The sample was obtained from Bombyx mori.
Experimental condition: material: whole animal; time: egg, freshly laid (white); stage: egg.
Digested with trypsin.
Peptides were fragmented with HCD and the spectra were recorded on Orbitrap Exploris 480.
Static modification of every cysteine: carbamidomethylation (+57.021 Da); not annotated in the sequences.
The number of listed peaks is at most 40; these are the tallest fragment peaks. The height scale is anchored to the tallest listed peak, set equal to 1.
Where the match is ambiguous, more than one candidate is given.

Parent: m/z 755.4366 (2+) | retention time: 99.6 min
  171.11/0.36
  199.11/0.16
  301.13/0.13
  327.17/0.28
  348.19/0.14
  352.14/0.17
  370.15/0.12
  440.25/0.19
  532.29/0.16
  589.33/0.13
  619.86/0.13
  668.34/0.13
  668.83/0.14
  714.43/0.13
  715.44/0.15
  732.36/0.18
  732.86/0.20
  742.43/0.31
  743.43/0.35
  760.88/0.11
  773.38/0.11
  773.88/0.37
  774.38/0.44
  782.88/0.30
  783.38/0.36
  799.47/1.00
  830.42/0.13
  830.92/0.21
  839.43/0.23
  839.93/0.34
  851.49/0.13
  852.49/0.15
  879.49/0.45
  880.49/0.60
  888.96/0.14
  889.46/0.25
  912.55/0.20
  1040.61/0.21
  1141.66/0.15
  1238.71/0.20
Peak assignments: 348.19 = y4, 589.33 = y7, 799.47 = y9, 912.55 = y10, 1040.61 = y12, 1141.66 = y13, 1238.71 = y14, 619.86 = y14(2+), 171.11 = b2, 327.17 = PTGA internal, 440.25 = PTGAL internal
ID: GLTPTGALPLGALSGGK
ID confidence: confident
Mods: none | Molecular formula: C67H116N18O21 | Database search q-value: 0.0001